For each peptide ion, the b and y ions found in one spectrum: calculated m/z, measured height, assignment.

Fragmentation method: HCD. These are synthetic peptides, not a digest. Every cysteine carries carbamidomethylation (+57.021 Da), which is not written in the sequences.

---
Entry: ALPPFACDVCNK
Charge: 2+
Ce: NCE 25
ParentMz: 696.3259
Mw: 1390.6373
moz: [604.265, 1110.471, 1207.523, 555.739, 185.128]
y: [999, 40, 30, 20, 10]
label: ["y10(2+)", "y9", "y10", "y9(2+)", "b2"]

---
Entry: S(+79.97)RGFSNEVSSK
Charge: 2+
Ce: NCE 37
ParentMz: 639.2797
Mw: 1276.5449
moz: [321.177, 234.145, 147.113, 420.245, 555.781, 858.314, 750.363, 954.453, 729.272]
y: [999, 769, 649, 250, 190, 130, 80, 80, 70]
label: ["y3", "y2", "y1", "y4", "y10(2+)", "b7", "y7", "y9", "b6"]

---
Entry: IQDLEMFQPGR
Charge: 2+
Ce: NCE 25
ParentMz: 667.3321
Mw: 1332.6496
moz: [1092.514, 329.193, 242.150, 735.361, 864.403, 357.177, 604.320, 977.487, 457.252, 470.261, 610.790, 1005.471, 599.304, 877.412, 175.119, 730.344, 1220.573, 232.140]
y: [999, 579, 450, 400, 400, 340, 290, 190, 170, 100, 100, 90, 80, 50, 40, 40, 40, 20]
label: ["y9", "y3", "b2", "y6", "y7", "b3", "y5", "y8", "y4", "b4", "y10(2+)", "b8", "b5", "b7", "y1", "b6", "y10", "y2"]

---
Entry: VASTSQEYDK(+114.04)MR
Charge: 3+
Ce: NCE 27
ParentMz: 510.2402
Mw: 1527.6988
moz: [679.804, 826.388, 663.324, 715.322, 955.430, 171.113, 175.119, 585.764, 548.297, 636.288, 306.159, 359.193, 1170.521, 542.248, 413.697, 1083.489, 574.283]
y: [999, 769, 639, 599, 599, 569, 450, 440, 380, 310, 250, 230, 220, 120, 110, 110, 40]
label: ["y10(2+)", "y5", "y4", "y11(2+)", "y6", "b2", "y1", "y8(2+)", "y3", "y9(2+)", "y2", "b4", "y8", "y7(2+)", "y5(2+)", "y7", "b6"]

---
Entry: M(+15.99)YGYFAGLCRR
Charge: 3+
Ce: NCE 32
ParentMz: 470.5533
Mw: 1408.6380
moz: [550.277, 440.235, 631.809, 521.766, 366.700, 175.119, 331.182, 311.106, 491.251, 661.356, 732.393]
y: [999, 430, 330, 300, 200, 140, 70, 50, 20, 20, 20]
label: ["y9(2+)", "y7(2+)", "y10(2+)", "y8(2+)", "y6(2+)", "y1", "y5(2+)", "b2", "y3", "y5", "y6"]

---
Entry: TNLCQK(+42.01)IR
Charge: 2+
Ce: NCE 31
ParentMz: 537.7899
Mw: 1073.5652
moz: [746.398, 216.098, 859.482, 586.367, 458.309, 329.182, 175.119, 288.203, 373.703, 430.245, 973.525, 489.213]
y: [999, 769, 769, 649, 270, 250, 190, 150, 110, 110, 50, 20]
label: ["y5", "b2", "y6", "y4", "y3", "b3", "y1", "y2", "y5(2+)", "y6(2+)", "y7", "b4"]

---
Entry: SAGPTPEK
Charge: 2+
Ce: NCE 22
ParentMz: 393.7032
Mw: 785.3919
moz: [628.330, 159.076, 314.669, 571.309, 373.208, 216.098, 286.158, 699.367, 350.187, 147.113, 474.256, 414.198, 640.294]
y: [999, 370, 180, 160, 120, 90, 90, 60, 50, 30, 30, 10, 10]
label: ["y6", "b2", "y6(2+)", "y5", "y3", "b3", "y5(2+)", "y7", "y7(2+)", "y1", "y4", "b5", "b7"]

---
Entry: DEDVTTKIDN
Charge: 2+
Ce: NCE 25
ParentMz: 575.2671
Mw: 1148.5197
moz: [691.362, 360.104, 245.077, 905.457, 590.314, 790.430, 459.172, 133.061, 248.088, 489.267, 1017.474, 902.447, 560.220, 361.172, 661.268, 789.362, 509.240, 517.754]
y: [999, 969, 490, 430, 260, 220, 190, 180, 150, 120, 120, 100, 80, 30, 20, 20, 10, 10]
label: ["y6", "b3", "b2", "y8", "y5", "y7", "b4", "y1", "y2", "y4", "b9", "b8", "b5", "y3", "b6", "b7", "b9(2+)", "y9(2+)"]

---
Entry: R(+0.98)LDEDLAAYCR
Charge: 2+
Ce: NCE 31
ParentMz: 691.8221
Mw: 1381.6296
moz: [640.287, 1112.468, 569.250, 868.398, 753.371, 498.213, 997.441, 335.150, 1225.552, 175.119, 271.176, 499.224, 386.203, 630.273]
y: [999, 869, 709, 529, 480, 460, 300, 180, 100, 80, 70, 70, 30, 20]
label: ["y5", "y9", "y4", "y7", "y6", "y3", "y8", "y2", "y10", "y1", "b2", "y8(2+)", "b3", "b5"]

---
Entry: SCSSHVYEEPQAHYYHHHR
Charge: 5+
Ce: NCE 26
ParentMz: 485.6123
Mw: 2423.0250
moz: [449.215, 673.318, 560.763, 225.122, 248.070, 525.244, 589.598, 802.361, 175.119, 312.178, 737.840, 559.193, 624.792, 280.100, 456.715, 622.620, 350.499, 749.359, 883.893, 912.422, 535.243]
y: [999, 975, 404, 357, 333, 285, 214, 190, 166, 166, 166, 143, 119, 95, 95, 95, 48, 48, 48, 48, 24]
label: ["y10(3+)", "y10(2+)", "y8(2+)", "y3(2+)", "b2", "y7(2+)", "y13(3+)", "y12(2+)", "y1", "y2", "y11(2+)", "b5", "y9(2+)", "b5(2+)", "y6(2+)", "y14(3+)", "y7(3+)", "y5", "y13(2+)", "y6", "y12(3+)"]